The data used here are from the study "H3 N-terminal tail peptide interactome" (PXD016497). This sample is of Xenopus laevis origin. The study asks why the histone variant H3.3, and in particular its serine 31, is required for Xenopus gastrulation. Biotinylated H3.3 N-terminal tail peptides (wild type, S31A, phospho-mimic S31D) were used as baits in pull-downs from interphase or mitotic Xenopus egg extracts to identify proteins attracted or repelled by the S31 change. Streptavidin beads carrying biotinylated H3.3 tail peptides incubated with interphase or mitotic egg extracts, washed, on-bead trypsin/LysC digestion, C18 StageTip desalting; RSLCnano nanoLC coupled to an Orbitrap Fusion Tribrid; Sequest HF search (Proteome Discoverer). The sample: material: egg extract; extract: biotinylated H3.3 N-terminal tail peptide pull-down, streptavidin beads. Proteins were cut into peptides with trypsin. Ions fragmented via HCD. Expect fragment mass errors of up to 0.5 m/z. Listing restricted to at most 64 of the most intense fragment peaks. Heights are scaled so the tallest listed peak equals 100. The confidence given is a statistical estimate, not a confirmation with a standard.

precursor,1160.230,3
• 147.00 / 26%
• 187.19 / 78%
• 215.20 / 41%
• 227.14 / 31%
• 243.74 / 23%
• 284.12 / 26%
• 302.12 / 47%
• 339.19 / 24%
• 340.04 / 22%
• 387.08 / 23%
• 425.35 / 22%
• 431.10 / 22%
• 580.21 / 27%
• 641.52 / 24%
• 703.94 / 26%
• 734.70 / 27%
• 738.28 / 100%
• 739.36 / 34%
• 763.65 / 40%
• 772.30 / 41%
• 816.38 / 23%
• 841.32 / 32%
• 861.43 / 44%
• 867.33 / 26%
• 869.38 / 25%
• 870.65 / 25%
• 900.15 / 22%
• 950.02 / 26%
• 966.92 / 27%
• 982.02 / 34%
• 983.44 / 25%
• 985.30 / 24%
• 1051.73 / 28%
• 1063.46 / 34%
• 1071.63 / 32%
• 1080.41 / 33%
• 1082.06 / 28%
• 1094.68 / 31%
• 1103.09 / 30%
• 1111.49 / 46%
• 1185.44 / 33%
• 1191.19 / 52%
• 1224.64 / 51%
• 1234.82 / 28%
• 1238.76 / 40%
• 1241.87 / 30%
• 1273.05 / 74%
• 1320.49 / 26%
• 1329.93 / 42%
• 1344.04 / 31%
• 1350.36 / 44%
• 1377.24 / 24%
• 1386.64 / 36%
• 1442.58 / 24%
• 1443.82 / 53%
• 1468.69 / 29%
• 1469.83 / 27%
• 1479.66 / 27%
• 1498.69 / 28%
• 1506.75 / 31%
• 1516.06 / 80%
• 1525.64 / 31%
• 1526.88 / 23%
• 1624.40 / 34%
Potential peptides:
  TLSFGSDLNYSTREDAPVGPFLQNMPSEHIR 99%
Mods: none
Order taken from the database: T1-L2, G5-S6, T12-R13, E14-A16, P17-V18, P20-F21, S27-E28, H29-R31
Labelled peaks:
• 147.00 / 26% = ?
• 187.19 / 78% = a2
• 215.20 / 41% = b2
• 227.14 / 31% = ?
• 243.74 / 23% = ?
• 284.12 / 26% = b3-18
• 302.12 / 47% = b3
• 339.19 / 24% = ?
• 340.04 / 22% = ?
• 387.08 / 23% = ?
• 425.35 / 22% = y3
• 431.10 / 22% = b4-18
• 580.21 / 27% = ?
• 641.52 / 24% = y5
• 703.94 / 26% = ?
• 734.70 / 27% = y12^2
• 738.28 / 100% = y6
• 739.36 / 34% = y6 iso1
• 763.65 / 40% = y13^2
• 772.30 / 41% = ?
• 816.38 / 23% = ?
• 841.32 / 32% = ?
• 861.43 / 44% = y15^2
• 867.33 / 26% = ?
• 869.38 / 25% = y7
• 870.65 / 25% = b16-18^2
• 900.15 / 22% = ?
• 950.02 / 26% = ?
• 966.92 / 27% = ?
• 982.02 / 34% = ?
• 983.44 / 25% = y8
• 985.30 / 24% = ?
• 1051.73 / 28% = ?
• 1063.46 / 34% = ?
• 1071.63 / 32% = ?
• 1080.41 / 33% = b10-18
• 1082.06 / 28% = ?
• 1094.68 / 31% = ?
• 1103.09 / 30% = ?
• 1111.49 / 46% = y9
• 1185.44 / 33% = b11
• 1191.19 / 52% = y21^2
• 1224.64 / 51% = y10
• 1234.82 / 28% = ?
• 1238.76 / 40% = ?
• 1241.87 / 30% = ?
• 1273.05 / 74% = y22^2
• 1320.49 / 26% = y23-18^2
• 1329.93 / 42% = y23^2
• 1344.04 / 31% = ?
• 1350.36 / 44% = ?
• 1377.24 / 24% = y24-18^2
• 1386.64 / 36% = y24^2
• 1442.58 / 24% = b13
• 1443.82 / 53% = y25^2
• 1468.69 / 29% = y12
• 1469.83 / 27% = y12 iso1
• 1479.66 / 27% = ?
• 1498.69 / 28% = ?
• 1506.75 / 31% = ?
• 1516.06 / 80% = y27^2
• 1525.64 / 31% = y13
• 1526.88 / 23% = ?
• 1624.40 / 34% = ?